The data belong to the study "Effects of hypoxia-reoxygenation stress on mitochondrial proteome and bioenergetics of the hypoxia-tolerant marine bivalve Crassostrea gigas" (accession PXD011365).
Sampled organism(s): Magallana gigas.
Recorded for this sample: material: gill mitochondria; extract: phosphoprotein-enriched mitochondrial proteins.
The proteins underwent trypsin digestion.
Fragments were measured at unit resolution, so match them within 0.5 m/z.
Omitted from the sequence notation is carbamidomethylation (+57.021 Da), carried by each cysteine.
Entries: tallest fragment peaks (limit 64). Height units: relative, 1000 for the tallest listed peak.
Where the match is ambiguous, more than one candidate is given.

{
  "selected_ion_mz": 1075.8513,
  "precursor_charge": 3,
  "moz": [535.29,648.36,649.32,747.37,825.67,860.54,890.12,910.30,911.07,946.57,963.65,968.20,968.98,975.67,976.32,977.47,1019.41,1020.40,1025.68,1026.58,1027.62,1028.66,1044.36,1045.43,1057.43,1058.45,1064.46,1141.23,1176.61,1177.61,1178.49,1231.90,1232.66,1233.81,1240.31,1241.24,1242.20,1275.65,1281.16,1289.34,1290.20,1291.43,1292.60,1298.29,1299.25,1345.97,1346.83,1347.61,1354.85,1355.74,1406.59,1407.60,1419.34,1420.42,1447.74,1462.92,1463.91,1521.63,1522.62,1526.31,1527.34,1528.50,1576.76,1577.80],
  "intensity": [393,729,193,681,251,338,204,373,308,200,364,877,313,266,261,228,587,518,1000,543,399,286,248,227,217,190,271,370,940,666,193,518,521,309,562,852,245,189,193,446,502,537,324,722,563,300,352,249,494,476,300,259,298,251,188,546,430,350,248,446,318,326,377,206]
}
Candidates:
1. GLMSELDQAVQKFEKDDDVGCIVLTGSDR, firm
PTMs: only the fixed ones | Calculated monoisotopic mass: 3224.5329 Da | Intensity explained: 55% | Backbone bonds with an ion: 19 of 28 | Protein match: Enoyl-CoA hydratase, mitochondrial (A0A8W8ICD2) | Protein positions: 70-98 | Protein's organism: Magallana gigas | Residues the ladder does not order: G1-L2, D7-A9, Q11-K12, V19-C21, T25-D28
Assignments: 535.29 [y5], 648.36 [y6], 649.32 [y6 13C], 747.37 [y7], 825.67 [y15^2+], 860.54 [y8], 890.12 [y16^2+], 910.30 [b16^2+], 946.57 [y25^3+], 963.65 [y17^2+], 968.20 [b17^2+], 975.67 [y26^3+], 1019.41 [y27^3+], 1025.68 [b18^2+], 1044.36 [b10], 1141.23 [y20^2+], 1176.61 [y11], 1177.61 [y11 13C], 1240.31 [b22^2+], 1298.29 [y23^2+], 1354.85 [y24^2+], 1406.59 [y13], 1407.60 [y13 13C], 1419.34 [y25^2+], 1447.74 [b13], 1462.92 [y26^2+], 1521.63 [y14], 1522.62 [y14 13C], 1526.31 [b28^2+], 1528.50 [y27^2+], 1576.76 [b14], 1577.80 [b14 13C]